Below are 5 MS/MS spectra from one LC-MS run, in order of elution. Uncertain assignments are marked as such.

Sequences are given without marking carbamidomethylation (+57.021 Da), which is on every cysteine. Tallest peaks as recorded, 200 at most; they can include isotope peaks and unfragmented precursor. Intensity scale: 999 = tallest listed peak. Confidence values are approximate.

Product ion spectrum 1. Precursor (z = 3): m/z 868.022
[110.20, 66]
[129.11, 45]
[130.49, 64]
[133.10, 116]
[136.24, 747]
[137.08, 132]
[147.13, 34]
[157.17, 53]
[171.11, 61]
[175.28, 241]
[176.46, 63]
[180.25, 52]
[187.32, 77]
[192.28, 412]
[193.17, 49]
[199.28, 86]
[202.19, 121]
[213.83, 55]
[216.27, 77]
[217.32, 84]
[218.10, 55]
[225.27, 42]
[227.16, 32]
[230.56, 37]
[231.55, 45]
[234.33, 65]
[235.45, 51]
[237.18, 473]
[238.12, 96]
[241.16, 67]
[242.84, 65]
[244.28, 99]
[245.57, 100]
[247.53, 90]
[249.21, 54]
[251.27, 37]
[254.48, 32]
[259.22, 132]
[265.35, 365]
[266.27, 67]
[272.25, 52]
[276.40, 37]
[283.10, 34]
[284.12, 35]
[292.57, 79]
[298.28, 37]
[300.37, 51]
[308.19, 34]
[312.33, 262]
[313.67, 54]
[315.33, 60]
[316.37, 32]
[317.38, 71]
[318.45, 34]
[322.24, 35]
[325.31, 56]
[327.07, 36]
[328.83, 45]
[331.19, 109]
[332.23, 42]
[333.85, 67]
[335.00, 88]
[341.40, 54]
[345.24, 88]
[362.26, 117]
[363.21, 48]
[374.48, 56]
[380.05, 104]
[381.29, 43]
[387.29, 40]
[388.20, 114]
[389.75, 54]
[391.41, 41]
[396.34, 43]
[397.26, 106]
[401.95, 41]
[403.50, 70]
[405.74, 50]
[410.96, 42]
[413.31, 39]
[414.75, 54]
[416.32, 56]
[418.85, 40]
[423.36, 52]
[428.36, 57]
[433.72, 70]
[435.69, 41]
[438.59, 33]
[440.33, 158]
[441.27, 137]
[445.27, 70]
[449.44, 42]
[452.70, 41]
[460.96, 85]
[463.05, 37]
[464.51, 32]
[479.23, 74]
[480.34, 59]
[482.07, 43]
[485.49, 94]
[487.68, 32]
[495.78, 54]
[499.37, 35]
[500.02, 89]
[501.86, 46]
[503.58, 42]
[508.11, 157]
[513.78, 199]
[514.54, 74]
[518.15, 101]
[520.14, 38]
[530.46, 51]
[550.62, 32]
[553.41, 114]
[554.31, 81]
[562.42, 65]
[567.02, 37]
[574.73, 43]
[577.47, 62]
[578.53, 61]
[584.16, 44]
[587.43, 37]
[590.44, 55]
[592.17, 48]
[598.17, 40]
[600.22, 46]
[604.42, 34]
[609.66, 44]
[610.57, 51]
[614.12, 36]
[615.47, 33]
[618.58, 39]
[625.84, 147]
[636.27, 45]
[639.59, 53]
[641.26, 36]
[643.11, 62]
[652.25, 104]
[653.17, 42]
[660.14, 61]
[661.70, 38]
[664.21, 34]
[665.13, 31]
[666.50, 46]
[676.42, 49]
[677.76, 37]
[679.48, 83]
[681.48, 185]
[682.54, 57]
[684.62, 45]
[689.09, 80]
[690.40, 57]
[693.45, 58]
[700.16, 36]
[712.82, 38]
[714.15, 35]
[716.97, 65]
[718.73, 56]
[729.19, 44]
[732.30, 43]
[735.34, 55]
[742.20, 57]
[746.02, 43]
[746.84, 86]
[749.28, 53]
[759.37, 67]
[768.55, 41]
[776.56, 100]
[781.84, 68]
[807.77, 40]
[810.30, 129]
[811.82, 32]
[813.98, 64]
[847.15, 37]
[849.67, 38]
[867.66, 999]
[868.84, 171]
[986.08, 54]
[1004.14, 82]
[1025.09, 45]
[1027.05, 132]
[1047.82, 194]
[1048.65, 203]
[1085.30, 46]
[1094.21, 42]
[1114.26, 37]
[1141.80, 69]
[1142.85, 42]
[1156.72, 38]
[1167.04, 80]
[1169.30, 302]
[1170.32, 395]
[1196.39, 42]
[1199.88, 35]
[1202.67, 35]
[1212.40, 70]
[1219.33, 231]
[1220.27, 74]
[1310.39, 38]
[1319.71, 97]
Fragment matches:
110.20	imm. H
136.24	imm. Y
175.28	y1+
237.18	a2+
265.35	b2+
312.33	y2+
362.26	b3-H2O+
380.05	b3+
440.33	y3+
508.11	b4+
553.41	y4+
652.25	b6+
653.17	b6+ M+1
660.14	y10++
681.48	y5+
682.54	y5+ M+1
781.84	y12++
1004.14	y16++
1047.82	y17++
1169.30	y19++
1219.33	y20++
Suggested sequence: YTDQSGEEEEDYESEEQLQHR with an M+1 precursor
Assignment confidence: 90%
Not ruled out: -
Modifications: none
Cleavages seen: 13 of 20
Source protein: Ubiquinone biosynthesis protein COQ9, mitochondrial (Coq9, Q8K1Z0)

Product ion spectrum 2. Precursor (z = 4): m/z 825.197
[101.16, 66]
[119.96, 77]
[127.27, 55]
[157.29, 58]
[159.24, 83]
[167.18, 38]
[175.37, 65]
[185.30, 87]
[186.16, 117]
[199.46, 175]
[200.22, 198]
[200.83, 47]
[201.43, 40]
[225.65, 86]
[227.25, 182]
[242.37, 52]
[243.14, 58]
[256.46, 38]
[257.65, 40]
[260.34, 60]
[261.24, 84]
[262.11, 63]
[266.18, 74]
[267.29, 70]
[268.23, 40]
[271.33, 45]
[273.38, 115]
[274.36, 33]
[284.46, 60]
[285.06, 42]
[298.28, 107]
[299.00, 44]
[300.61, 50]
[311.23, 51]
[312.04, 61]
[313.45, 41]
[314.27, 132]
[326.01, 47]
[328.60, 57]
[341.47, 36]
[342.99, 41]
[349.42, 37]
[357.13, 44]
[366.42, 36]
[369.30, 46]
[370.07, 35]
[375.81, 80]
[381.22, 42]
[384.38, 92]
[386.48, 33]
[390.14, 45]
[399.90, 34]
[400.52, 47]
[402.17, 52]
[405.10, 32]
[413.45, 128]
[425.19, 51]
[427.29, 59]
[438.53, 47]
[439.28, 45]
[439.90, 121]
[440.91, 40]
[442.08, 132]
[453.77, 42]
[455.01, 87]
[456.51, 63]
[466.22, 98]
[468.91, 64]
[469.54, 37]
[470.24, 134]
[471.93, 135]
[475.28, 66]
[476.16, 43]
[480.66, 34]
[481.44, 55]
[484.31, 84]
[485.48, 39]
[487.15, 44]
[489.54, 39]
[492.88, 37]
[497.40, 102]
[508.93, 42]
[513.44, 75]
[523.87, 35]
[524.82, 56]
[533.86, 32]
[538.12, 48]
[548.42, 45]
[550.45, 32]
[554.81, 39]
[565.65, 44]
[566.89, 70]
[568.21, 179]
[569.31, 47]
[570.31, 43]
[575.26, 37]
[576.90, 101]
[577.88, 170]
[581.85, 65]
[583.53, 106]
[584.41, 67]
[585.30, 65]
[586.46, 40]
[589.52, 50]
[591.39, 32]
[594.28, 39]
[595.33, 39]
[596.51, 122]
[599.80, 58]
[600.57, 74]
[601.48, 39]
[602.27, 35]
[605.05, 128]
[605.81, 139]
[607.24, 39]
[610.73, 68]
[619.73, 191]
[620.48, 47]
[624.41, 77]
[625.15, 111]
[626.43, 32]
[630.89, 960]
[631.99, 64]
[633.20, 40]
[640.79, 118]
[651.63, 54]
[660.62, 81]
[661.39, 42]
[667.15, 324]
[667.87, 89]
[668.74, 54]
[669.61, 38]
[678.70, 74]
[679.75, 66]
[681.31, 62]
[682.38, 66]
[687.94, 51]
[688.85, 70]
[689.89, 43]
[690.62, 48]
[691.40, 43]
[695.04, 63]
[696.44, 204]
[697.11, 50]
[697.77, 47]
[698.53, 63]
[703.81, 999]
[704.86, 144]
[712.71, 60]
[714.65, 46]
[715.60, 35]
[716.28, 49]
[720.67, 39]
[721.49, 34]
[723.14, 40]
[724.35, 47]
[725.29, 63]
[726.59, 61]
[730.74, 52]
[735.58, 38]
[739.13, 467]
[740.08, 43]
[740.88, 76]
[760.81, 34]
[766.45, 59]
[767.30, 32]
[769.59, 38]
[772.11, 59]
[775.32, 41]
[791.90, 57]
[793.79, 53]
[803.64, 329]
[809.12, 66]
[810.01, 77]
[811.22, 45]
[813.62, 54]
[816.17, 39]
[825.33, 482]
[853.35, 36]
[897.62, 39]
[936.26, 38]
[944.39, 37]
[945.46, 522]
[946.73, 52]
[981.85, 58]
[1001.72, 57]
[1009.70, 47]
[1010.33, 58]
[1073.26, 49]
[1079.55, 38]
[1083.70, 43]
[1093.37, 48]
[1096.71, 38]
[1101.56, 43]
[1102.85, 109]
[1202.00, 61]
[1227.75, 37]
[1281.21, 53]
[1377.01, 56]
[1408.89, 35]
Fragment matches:
185.30	b4++
227.25	b2+
298.28	b3+
369.30	b4+
484.31	b10++
497.40	b5+
568.21	b6+
569.31	b6+ M+1
576.90	b12++
619.73	y11++
696.44	b7+
703.81	y13++
739.13	y14++
803.64	y15++
945.46	y18++
Suggested sequence: ILAAQAQLSAQGGAQPSVEAPAPPRPTATQLTR with an M+1 precursor
Assignment confidence: 40%
Not ruled out: ILAAQAQLSAQGGAQPSVEAPAPPRPTATQ[Deamidated]LTR, probability 30%
A deamidated peptide is hard to tell from a heavier isotope of the unmodified one.

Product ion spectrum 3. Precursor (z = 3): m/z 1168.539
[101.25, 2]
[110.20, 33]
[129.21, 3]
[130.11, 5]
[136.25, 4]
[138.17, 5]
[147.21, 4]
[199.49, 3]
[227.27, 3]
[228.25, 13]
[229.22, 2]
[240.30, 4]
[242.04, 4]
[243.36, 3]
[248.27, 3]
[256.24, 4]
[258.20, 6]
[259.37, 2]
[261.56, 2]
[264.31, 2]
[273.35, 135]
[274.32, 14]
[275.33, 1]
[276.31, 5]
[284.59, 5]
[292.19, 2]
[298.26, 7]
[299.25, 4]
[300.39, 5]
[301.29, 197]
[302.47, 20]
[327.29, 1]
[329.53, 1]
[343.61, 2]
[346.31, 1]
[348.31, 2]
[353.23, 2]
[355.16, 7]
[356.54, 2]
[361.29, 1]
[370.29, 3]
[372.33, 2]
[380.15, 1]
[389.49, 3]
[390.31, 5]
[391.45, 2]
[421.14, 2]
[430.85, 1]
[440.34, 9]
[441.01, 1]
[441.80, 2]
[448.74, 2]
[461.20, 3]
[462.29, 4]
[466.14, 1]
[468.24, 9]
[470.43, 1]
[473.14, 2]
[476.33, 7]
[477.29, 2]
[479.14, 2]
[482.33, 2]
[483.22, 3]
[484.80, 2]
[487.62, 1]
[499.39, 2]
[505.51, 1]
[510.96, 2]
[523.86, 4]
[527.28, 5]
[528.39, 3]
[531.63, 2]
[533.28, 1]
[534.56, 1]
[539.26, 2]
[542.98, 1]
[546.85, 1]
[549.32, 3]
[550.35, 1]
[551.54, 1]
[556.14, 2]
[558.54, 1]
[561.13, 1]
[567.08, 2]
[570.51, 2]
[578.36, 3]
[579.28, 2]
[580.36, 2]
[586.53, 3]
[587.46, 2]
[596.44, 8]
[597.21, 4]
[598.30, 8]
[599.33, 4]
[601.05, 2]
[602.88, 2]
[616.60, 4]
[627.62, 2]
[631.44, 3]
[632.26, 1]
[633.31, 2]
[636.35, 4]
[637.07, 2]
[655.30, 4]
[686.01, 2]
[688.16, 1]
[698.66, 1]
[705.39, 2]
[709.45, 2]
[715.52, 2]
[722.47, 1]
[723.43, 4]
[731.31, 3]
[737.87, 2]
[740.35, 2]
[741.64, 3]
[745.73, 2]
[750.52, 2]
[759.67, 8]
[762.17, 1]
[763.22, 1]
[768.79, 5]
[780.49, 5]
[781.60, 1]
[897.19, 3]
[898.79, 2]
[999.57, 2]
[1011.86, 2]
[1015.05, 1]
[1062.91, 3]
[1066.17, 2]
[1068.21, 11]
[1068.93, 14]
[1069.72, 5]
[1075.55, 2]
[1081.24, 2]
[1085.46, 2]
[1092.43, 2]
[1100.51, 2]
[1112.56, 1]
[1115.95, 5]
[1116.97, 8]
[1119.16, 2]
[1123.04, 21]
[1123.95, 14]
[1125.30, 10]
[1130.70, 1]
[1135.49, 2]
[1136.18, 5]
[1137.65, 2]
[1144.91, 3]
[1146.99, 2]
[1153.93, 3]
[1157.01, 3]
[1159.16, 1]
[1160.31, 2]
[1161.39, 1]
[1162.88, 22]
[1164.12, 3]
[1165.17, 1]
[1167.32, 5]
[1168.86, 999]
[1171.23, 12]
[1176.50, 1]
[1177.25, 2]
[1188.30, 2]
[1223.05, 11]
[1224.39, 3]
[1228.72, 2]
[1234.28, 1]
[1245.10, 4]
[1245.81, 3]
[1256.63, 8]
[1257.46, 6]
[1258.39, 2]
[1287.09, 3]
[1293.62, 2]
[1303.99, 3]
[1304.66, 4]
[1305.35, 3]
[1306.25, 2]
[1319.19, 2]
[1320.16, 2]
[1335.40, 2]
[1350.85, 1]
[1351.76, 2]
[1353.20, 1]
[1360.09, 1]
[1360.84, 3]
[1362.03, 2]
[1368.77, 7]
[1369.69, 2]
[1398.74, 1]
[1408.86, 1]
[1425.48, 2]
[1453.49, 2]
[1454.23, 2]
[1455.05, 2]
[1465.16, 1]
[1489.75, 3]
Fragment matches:
110.20	imm. H
130.11	y1-NH3+
147.21	y1+
258.20	y2-H2O+
273.35	a2+
276.31	y2+
301.29	b2+
476.33	y4+
477.29	y4+ M+1
527.28	b4+
598.30	b5+
599.33	b5+ M+1
780.49	y7+
781.60	y7+ M+1
1245.10	b23++
1256.63	y11+
1257.46	y11+ M+1
Suggested sequence: HYPEAGIQYSSTTTGDGRPLDIEFSGSCSLEK with an M+1 precursor
Assignment confidence: 75%
Not ruled out: HYPEAGIQ[Deamidated]YSSTTTGDGRPLDIEFSGSCSLEK, probability 5%

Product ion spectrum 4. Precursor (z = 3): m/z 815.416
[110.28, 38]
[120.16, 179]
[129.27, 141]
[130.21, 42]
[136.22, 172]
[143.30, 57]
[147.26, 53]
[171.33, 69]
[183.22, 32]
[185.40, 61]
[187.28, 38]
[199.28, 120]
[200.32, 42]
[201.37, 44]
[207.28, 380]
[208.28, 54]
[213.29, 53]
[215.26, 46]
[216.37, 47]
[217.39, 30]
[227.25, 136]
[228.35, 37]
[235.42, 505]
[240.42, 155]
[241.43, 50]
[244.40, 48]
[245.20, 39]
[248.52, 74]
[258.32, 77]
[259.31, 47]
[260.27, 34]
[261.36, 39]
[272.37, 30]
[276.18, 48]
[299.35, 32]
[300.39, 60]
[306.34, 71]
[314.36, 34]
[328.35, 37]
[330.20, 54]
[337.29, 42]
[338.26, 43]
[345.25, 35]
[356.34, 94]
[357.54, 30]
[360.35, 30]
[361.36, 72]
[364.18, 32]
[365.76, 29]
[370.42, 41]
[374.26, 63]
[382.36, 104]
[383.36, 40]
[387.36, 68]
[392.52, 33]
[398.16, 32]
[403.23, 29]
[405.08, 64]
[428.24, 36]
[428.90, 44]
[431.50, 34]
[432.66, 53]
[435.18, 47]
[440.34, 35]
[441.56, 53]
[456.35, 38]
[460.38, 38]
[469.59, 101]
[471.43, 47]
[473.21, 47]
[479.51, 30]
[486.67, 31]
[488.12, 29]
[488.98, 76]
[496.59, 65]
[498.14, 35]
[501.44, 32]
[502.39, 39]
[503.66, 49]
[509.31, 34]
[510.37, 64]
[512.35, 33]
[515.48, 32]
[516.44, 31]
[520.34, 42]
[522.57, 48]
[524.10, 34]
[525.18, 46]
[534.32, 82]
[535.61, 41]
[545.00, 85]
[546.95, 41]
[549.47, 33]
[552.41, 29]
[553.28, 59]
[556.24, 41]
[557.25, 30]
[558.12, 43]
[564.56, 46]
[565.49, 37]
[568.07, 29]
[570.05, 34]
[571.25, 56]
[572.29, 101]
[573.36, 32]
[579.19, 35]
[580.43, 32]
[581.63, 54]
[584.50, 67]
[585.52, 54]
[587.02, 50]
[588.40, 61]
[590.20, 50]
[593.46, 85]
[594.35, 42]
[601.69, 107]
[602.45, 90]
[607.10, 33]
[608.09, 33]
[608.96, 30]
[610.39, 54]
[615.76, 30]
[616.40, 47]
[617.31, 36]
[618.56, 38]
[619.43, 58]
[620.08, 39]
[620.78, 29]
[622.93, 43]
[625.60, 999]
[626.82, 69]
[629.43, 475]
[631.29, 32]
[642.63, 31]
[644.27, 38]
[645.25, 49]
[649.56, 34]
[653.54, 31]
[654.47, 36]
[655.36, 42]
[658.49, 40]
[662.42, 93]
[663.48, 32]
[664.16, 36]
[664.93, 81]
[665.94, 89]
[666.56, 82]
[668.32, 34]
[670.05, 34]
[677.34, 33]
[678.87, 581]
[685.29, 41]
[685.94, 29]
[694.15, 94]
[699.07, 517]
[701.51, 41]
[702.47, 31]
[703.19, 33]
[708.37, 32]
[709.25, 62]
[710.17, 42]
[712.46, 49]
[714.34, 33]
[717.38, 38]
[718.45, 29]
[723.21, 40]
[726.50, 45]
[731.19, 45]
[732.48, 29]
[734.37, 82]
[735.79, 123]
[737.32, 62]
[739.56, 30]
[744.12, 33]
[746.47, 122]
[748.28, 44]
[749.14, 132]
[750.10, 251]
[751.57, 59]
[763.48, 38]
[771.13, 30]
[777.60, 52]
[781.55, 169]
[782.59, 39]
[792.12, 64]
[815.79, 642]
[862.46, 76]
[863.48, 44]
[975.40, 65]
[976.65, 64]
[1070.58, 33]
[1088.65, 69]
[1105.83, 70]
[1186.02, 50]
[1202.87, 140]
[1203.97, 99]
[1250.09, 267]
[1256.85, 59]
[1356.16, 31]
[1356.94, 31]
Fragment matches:
136.22	imm. Y
207.28	a2+
276.18	y2+
435.18	b4+
534.32	y4+
545.00	y9++
629.43	b12++
662.42	y5+
663.48	y5+ M+1
677.34	b6+
678.87	b13++
735.79	b14++
748.28	b7+
749.14	y6+
862.46	y7+
863.48	y7+ M+1
1088.65	y9+
Suggested sequence: AYAEELASHGLN[Deamidated]VILISQEEEK
Assignment confidence: 80%
Not ruled out: -

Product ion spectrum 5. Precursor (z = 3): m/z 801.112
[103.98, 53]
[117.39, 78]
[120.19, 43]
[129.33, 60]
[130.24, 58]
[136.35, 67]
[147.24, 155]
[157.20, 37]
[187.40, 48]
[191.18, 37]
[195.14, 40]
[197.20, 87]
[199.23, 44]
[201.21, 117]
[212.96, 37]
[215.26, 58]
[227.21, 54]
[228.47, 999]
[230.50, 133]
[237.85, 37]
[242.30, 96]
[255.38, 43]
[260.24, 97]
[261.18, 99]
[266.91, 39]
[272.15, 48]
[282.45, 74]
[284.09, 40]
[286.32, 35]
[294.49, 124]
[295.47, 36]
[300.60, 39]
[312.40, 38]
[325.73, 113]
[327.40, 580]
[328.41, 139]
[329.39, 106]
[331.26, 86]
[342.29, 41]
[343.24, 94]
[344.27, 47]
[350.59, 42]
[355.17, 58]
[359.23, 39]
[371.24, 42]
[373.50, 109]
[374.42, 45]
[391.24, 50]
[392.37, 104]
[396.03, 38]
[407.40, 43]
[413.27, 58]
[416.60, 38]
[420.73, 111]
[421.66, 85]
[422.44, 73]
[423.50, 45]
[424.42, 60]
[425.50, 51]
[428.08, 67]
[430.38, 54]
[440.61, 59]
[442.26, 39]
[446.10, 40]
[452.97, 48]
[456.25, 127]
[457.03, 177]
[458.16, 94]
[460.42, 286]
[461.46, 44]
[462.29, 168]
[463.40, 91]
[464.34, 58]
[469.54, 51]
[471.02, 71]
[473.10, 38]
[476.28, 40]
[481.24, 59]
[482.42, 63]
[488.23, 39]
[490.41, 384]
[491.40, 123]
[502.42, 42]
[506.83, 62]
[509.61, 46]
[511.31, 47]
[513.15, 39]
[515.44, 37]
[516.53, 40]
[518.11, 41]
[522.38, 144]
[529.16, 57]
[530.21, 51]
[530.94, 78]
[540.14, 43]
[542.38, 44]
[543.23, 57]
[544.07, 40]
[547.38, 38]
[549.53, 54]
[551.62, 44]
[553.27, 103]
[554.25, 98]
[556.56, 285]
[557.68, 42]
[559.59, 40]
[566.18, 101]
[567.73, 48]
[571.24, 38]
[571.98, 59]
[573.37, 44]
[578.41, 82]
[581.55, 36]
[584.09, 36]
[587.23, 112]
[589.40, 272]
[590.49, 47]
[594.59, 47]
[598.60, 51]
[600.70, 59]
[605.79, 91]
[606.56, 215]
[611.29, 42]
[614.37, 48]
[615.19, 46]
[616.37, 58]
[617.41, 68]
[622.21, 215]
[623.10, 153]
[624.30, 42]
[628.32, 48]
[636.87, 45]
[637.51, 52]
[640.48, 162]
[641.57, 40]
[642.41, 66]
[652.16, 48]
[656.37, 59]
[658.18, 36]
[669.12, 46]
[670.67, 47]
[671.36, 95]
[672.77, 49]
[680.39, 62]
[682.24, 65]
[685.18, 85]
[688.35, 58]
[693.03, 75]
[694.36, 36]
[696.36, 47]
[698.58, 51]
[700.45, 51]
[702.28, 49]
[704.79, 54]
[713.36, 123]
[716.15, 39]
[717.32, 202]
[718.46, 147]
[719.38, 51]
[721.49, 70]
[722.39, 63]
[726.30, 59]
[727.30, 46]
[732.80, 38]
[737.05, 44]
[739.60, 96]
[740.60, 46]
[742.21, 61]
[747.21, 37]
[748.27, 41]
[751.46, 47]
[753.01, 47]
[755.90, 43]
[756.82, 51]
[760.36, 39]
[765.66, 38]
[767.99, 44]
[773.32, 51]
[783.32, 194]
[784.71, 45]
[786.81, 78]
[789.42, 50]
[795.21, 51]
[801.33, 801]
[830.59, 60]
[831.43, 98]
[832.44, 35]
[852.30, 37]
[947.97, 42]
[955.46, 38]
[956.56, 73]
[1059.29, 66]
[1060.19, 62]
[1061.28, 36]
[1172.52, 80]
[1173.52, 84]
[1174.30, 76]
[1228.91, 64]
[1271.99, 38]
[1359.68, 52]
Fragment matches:
147.24	y1+
228.47	b2+
242.30	y2-H2O+
260.24	y2+
327.40	b3+
373.50	y3+
460.42	y4+
461.46	y4+ M+1
490.41	b4+
491.40	b4+ M+1
556.56	b11-H2O++
587.23	b5+ or y10++
589.40	y5+
590.49	y5+ M+1
717.32	y6+
830.59	y7+
Suggested sequence: VQVYPPVGAMSVLTQLQESLLK with an M+1 precursor
Assignment confidence: 50%
Not ruled out: VQVYPPVGAMSVLTQLQ[Deamidated]ESLLK, probability 25%; VQVYPPVGAMSVLTQ[Deamidated]LQESLLK, probability 15%
Source protein: S-arrestin (Sag, P20443)

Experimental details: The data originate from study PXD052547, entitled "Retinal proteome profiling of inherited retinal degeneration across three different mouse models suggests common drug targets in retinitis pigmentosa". Biological source: Mus musculus. Experimental condition: material: retina; genotype: RhoP23H/WT heterozygous; health: retinitis pigmentosa model (autosomal dominant). The proteins had been digested by trypsin. Instrument and fragmentation method: Orbitrap Fusion Lumos, HCD. Fragments were measured at unit resolution, so match them within 0.5 m/z.